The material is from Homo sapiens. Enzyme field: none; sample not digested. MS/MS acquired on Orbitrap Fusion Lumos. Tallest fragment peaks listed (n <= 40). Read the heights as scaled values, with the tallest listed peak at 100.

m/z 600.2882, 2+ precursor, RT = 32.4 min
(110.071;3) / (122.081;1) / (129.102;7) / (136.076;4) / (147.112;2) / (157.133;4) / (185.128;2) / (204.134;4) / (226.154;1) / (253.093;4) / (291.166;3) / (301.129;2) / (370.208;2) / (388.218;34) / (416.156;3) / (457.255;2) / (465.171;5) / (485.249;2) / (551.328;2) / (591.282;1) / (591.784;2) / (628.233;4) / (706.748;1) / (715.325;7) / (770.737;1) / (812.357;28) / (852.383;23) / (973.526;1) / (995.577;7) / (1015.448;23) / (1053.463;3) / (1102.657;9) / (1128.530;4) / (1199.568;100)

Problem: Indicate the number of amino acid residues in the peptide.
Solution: It has 11 residues.

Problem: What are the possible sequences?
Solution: ALYHDPDPSGK
Confidence in the match: confident

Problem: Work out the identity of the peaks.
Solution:
ion	m/z
H immonium	110.07
y1-H2O	129.10
Y immonium	136.08
y1	147.11
a2	157.13
b2	185.13
y2	204.13
int(HD)	253.09
y3	291.17
int(YH)	301.13
y4-H2O	370.21
y4	388.22
int(YHD)	416.16
a4	457.26
int(HDPD)	465.17
b4	485.25
precursor-H2O^2	591.28
y7	715.33
b7	812.36
y8	852.38
y9	1015.45
b10	1053.46
y10	1128.53
precursor	1199.57

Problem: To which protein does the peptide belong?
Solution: Transportin-3 (TNPO3, Q9Y5L0), residues 17 to 27.

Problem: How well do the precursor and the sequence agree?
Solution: A theoretical m/z of 600.2882 puts the error at 0.0 ppm.